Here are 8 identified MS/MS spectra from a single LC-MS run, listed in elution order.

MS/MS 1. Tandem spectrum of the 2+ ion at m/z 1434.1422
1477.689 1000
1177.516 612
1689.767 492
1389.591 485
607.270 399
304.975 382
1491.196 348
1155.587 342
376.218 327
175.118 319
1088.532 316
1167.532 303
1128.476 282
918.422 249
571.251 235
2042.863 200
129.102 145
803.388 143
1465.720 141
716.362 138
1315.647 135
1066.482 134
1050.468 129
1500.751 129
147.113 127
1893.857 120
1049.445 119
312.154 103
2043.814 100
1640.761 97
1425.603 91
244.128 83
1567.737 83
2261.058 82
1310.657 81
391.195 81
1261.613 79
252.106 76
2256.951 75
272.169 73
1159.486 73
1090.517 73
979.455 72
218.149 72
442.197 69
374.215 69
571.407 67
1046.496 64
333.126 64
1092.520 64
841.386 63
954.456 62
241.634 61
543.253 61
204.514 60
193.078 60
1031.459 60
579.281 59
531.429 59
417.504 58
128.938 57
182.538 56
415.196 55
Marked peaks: y1 +K (147.113) | y2 +A (218.149) | y4 +SA (376.218) | y9 (979.455) | y10 +S (1066.482) | y11 +T (1167.532) | y14 +PNV (1477.689) | y16 +PD (1689.767) | b2 +KD (244.128) | b5 +SEF (607.270) | b7 +PV (803.388) | b8 +D (918.422) | b10 +MQ (1177.516) | b12 +PD (1389.591) | y1-18 (129.102) | b4-18 (442.197) | b9-18 (1031.459) | b15-18^2 (841.386) | int PVD (312.154) | int PVDMQ (571.251)
Peptide: KDSEFPVDMQPDPNVTSC[Carbamidomethyl]TENVSAAK with an M+1 precursor
Est. probability: 0.99
Not ruled out: none close
Modified residues: carbamidomethylation on C18
Formula: C119H188N32O46S2
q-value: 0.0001
Protein match: Sperm-associated antigen 16 protein (Spag16, Q8K450)
Residues: 322-347
Observed mass: 2866.270 Da (M+1 peak)

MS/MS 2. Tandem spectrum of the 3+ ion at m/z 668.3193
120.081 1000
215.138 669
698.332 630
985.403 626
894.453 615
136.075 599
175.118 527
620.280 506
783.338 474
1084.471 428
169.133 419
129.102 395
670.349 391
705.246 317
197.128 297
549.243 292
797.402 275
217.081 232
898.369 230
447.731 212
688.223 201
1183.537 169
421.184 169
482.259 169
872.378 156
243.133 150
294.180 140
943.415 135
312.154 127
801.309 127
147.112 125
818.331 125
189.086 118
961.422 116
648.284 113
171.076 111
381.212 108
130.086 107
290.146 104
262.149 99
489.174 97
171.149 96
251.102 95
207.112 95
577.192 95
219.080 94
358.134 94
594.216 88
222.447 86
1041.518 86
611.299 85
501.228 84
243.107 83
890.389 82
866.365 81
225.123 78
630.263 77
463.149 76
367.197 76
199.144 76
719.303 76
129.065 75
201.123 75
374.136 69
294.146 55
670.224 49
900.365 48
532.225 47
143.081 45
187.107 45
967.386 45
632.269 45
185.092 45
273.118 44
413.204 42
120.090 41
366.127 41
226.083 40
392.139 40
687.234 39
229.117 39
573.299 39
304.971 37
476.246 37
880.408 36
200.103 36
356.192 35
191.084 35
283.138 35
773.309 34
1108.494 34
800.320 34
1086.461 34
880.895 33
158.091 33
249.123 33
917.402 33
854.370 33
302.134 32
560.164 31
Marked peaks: y1 +K (147.112) | y2 +F (294.180) | y3 +S (381.212) | y4 +T (482.259) | y5 +E (611.299) | y6 +S (698.332) | y7 +V (797.402) | y8 +P (894.453) | y8^2 (447.731) | y9 +F (1041.518) | y16^2 (880.408) | b2 +EL (243.133) | b8 (890.389) | b9 +A (961.422) | b10 +F (1108.494) | y1-18 (129.102) | y1-17 (130.086) | b2-18 (225.123) | b3-18 (312.154) | b8-18 (872.378) | b9-18 (943.415) | a2 (215.138) | int PVSE (413.204) | int KEAF (476.246) | immonium F (120.081)
Peptide: ELSMGDKEAFPVSETSFK with an M+1 precursor
Est. probability: 0.99
Not ruled out: none close
Modified residues: none
Formula: C88H136N20O31S
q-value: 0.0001
Protein match: TBC1 domain family member 1 (Tbc1d1, Q60949)
Residues: 538-555
Observed mass: 2001.936 Da (M+1 peak)

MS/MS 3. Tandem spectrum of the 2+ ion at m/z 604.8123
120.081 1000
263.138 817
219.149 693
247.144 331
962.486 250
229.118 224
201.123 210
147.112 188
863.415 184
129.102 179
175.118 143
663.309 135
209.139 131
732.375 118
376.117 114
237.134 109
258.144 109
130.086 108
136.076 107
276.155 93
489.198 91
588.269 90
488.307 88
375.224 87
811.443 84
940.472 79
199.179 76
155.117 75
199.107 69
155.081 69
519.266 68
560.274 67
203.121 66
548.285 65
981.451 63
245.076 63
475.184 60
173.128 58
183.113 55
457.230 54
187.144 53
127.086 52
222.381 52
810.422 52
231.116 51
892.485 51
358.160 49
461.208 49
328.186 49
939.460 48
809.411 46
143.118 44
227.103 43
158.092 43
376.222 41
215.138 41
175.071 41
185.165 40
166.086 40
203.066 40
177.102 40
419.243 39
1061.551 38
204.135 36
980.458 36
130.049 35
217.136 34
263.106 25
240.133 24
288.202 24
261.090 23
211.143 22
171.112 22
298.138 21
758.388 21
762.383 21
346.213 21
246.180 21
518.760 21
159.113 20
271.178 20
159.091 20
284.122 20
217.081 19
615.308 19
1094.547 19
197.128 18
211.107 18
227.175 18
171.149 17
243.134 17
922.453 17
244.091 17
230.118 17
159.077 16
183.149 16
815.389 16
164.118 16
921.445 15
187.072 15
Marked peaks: y1 +K (147.112) | y2 +E (276.155) | y3 +V (375.224) | y4 +L (488.307) | y6 +ED (732.375) | y7 +M (863.415) | y8 +V (962.486) | y9 +V (1061.551) | b2 +FV (247.144) | b3 +V (346.213) | y1-18 (129.102) | y1-17 (130.086) | y2-18 (258.144) | a2 (219.149) | int DLV (328.186) | int EDL (358.160) | int MED (376.117) | int EDLV (457.230) | int VMED (475.184) | int MEDL (489.198) | immonium F (120.081)
Peptide: FVVMEDLVEK
Est. probability: 0.99
Not ruled out: none close
Modified residues: none
Formula: C55H89N11O17S
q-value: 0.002
Protein match: Intraflagellar transport protein 57 homolog (Ift57, Q8BXG3)
Residues: 41-50
Observed mass: 1207.610 Da

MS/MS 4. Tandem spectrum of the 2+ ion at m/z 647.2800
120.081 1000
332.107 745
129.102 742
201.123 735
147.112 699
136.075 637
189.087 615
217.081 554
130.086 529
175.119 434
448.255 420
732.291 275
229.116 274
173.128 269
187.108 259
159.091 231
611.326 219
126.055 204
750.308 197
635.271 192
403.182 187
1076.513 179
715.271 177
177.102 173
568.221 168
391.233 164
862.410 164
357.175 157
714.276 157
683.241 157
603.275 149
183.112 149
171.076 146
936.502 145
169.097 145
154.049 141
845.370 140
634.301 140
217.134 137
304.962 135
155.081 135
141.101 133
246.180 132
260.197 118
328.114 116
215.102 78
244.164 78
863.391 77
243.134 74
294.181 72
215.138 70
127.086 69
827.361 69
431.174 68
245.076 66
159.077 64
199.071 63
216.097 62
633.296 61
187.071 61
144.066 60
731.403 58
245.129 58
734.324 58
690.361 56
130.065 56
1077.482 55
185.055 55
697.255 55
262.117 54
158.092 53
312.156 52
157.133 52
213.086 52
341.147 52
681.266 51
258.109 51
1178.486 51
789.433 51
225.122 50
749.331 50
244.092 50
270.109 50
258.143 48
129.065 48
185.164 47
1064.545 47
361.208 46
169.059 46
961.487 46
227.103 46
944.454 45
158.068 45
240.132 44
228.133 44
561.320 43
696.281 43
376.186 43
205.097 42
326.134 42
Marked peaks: y1 +K (147.112) | y2 +F (294.181) | y3 +P (391.233) | y4 +G (448.255) | y5 +Y (611.326) | y6 +D[Cation:Al] (750.308) | y7 +L (863.391) | y9 +DV (1077.482) | b2 +SE (217.081) | b3 +D (332.107) | b4 +V (431.174) | b6 +LD[Cation:Al] (683.241) | y1-18 (129.102) | y1-17 (130.086) | y6-18 (732.291) | y7-18 (845.370) | y8-18 (944.454) | b2-18 (199.071) | a2 (189.087) | a4 (403.182) | int GP-28 (127.086) | int GP (155.081) | int DV-28 (187.108) | int DV (215.102) | int PF-28 (217.134) | int ED (245.076) | int PF (245.129) | immonium F (120.081) | immonium Y (136.075)
Peptide: SEDVLDYGPFK and an aluminium ion in place of three protons (+23.958 Da), position not fixed by the fragments
Est. probability: 0.90
Not ruled out: none close
Protein match: Dolichyl-diphosphooligosaccharide--protein glycosyltransferase subunit 1 (Rpn1, Q91YQ5)
Residues: 195-205
Observed mass: 1292.545 Da

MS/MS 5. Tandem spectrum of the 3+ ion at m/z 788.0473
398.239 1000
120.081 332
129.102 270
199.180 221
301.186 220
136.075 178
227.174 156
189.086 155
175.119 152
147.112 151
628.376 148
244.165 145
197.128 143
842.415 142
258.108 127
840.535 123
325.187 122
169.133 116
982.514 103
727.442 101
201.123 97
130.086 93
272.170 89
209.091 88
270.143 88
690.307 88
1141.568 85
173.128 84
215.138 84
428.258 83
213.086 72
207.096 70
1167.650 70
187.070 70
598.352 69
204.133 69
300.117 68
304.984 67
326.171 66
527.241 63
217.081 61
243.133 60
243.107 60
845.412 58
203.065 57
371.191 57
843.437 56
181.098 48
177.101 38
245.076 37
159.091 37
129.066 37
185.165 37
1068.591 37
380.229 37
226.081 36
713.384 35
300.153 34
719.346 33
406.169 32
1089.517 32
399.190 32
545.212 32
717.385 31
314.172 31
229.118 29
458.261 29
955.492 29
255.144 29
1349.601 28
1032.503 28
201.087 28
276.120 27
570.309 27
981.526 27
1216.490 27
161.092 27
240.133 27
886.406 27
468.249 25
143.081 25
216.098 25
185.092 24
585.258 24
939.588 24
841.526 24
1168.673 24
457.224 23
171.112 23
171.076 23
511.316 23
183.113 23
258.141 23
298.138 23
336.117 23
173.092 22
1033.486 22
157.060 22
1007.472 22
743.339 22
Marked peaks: y1 +K (147.112) | y2 +G (204.133) | y3 +P (301.186) | y4 +P (398.239) | y5 +L (511.316) | y6 +S (598.352) | y7 +D (713.384) | y8 +E (842.415) | y9 +I (955.492) | y11 +GE (1141.568) | b2 +SD (203.065) | b3 +P (300.117) | b4 +V (399.190) | b5 +Q (527.241) | b6 +Y (690.307) | y1-18 (129.102) | y1-17 (130.086) | y4-18 (380.229) | a4 (371.191) | int LGE (300.153) | int PVQ (325.187) | int QYN (406.169) | immonium Y (136.075)
Peptide: SDPVQYNQSSLGEIEDSLPPGK with an M+2 precursor
Est. probability: 0.98
Not ruled out: none close
Modified residues: none
Formula: C101H158N26O39
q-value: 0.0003
Protein match: Intermembrane lipid transfer protein VPS13A (Vps13a, Q5H8C4)
Residues: 2415-2436
Observed mass: 2361.120 Da (M+2 peak)

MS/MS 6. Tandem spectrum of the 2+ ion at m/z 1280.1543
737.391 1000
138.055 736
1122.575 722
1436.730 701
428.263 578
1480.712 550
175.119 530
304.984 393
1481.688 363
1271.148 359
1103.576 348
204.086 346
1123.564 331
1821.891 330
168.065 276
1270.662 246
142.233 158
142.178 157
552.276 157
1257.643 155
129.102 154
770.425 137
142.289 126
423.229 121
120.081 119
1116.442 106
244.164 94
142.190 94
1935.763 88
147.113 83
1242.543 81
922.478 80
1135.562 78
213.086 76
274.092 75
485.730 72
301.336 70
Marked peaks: y1 +R (175.119) | y3 +FT (423.229) | y4 +E (552.276) | y9 (1122.575) | y15 (1821.891) | b4 (428.263) | b7 +PPD (737.391) | b13 (1436.730) | y19-17^2 (1135.562) | a3 (244.164) | precursor-18^2 (1270.662) | precursor-17^2 (1271.148) | int PD (213.086) | immonium F (120.081)
Peptide: ATVRPPDQLELTDAELKEEFTR with an M+1 precursor
Est. probability: 0.90
Not ruled out: none close
Modified residues: none
Formula: C111H180N30O39
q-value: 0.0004
Protein match: Dynein axonemal intermediate chain 1 (Dnai1, Q8C0M8)
Residues: 40-61
Observed mass: 2558.294 Da (M+1 peak)

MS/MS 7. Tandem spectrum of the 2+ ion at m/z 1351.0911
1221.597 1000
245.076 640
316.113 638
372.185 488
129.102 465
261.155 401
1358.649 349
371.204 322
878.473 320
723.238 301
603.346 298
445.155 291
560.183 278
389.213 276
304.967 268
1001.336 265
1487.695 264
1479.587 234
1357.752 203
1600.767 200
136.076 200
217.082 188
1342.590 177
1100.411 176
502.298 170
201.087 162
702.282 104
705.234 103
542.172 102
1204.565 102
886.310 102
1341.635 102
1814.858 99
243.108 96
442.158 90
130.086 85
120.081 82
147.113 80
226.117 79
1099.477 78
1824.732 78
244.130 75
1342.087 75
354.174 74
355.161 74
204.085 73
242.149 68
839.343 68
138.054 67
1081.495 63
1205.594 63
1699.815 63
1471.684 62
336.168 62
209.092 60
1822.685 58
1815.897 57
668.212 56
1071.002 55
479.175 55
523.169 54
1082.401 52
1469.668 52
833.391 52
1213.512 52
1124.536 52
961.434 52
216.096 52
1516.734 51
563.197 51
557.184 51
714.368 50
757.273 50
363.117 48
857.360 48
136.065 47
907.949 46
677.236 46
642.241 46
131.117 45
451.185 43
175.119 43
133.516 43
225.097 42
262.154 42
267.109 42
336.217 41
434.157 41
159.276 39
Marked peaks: y1 +K (147.113) | y2 +N (261.155) | y3 +Q (389.213) | y4 +I (502.298) | y5 +T (603.346) | y7 +FQ (878.473) | y9 +MD (1124.536) | y10 +P (1221.597) | y11 +H (1358.649) | y12 +E (1487.695) | y13 +I (1600.767) | y15 +DV (1814.858) | y15^2 (907.949) | y17^2 +YY (1071.002) | b2 +DE (245.076) | b3 +A (316.113) | b4 +E (445.155) | b5 +D (560.183) | b6 +Y (723.238) | b7 +Y (886.310) | b8 +D (1001.336) | b9 +V (1100.411) | b12 +IEH (1479.587) | y1-18 (129.102) | y1-17 (130.086) | y2-17 (244.130) | y3-18 (371.204) | y3-17 (372.185) | y6-17 (714.368) | y10-17 (1204.565) | y11-17 (1341.635) | y12-18 (1469.668) | b5-18 (542.172) | b6-18 (705.234) | b9-18 (1082.401) | a2 (217.082) | precursor-17^2 (1342.087) | int EA (201.087) | int IQ (242.149) | int QN (243.108) | int EH (267.109) | int DYY (442.158) | int AEDY (479.175) | int DYYD (557.184) | immonium F (120.081) | immonium Y (136.076) | precursor-17^2 13C (1342.590)
Peptide: DEAEDYYDVIEHPMDFQTIQNK with an M+1 precursor
Est. probability: 0.99
Not ruled out: none close
Modified residues: none
Formula: C118H170N28O43S
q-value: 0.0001
Protein match: Tyrosine-protein kinase BAZ1B (Baz1b, Q9Z277)
Residues: 1367-1388
Observed mass: 2700.168 Da (M+1 peak)

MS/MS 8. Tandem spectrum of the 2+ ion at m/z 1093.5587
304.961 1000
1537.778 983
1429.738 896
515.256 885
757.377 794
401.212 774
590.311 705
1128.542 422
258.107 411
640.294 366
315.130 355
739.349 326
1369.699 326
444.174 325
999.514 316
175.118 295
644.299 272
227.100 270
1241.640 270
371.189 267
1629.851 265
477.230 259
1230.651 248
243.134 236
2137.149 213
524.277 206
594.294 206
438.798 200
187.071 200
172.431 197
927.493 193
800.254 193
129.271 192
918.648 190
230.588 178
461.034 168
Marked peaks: y4 (477.230) | y5 +L (590.311) | y11 (1230.651) | y13 +AQ (1429.738) | y15 +TV (1629.851) | b2 +N[Deamidated]A (187.071) | b3 +Q (315.130) | b4 +E (444.174) | b7 +LTV (757.377) | y17-18^2 (927.493) | b6-18 (640.294) | b7-18 (739.349) | int QEL (371.189)
Peptide: N[Deamidated]AQELTVAQGEILEVLDQSK
Est. probability: 0.90
Not ruled out: none close
Modified residues: deamidation on N1
Formula: C93H156N24O36
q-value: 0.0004
Protein match: Epidermal growth factor receptor kinase substrate 8-like protein 3 (Eps8l3, Q91WL0)
Residues: 472-491
Observed mass: 2185.103 Da

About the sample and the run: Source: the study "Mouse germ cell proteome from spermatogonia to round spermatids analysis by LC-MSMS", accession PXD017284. This one is from Mus musculus. Protein cleavage by trypsin. Fragmentation was carried out by HCD, with Q Exactive HF as the instrument.